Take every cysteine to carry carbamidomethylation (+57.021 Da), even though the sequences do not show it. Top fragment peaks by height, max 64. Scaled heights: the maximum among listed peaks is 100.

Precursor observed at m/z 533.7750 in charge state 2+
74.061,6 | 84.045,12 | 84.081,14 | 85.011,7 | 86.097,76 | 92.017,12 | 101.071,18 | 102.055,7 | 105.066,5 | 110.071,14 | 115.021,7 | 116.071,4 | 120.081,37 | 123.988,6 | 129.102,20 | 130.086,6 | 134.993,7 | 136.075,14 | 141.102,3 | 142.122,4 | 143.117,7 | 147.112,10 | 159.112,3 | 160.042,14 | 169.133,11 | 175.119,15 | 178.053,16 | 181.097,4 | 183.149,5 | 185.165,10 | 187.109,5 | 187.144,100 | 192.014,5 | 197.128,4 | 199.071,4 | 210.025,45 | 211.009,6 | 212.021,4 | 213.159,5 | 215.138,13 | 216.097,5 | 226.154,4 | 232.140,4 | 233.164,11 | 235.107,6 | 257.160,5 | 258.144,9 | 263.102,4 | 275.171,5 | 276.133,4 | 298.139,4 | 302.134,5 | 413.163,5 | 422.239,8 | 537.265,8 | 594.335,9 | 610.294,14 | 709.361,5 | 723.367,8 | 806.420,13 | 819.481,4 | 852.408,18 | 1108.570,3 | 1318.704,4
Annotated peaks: y1 +K at 147.112 | y2 +Q at 275.171 | y3 +F at 422.239 | y4 +D at 537.265 | y6 +SV at 723.367 | y7 +E at 852.408 | b2 +TI at 215.138 | y1-18 at 129.102 | y1-17 at 130.086 | y2-18 at 257.160 | y2-17 at 258.144 | b2-18 at 197.128 | a1 at 74.061 | a2 at 187.144 | int(SV-28) at 159.112 | int(SV) at 187.109 | int(DF-28) at 235.107 | int(DF) at 263.102 | int(FQ) at 276.133 | int(SVD) at 302.134 | Imm-E-18 at 84.045 | Imm-K-17 at 84.081 | Imm-L/I at 86.097 | Imm-Q at 101.071 | Imm-E at 102.055 | Imm-F at 120.081
Peptide matches: {"TIESVDFQK": "near certain, 99%"}
Modified residues: none | Formula: C47H75N11O17 | Mass error: +1.1 ppm | Intensity explained: 56% | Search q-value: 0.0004 | Taxon: Homo sapiens | Residues whose order the peaks leave open: T1-I2, S4-V5

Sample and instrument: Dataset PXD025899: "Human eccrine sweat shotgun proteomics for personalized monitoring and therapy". Species sampled: Homo sapiens. Sample conditions: material: eccrine sweat; clinical group: healthy. The proteins underwent trypsin digestion. Instrument: Q Exactive Plus. Multiply charged fragments may be listed at their singly charged m/z, since the data were charge-deconvoluted.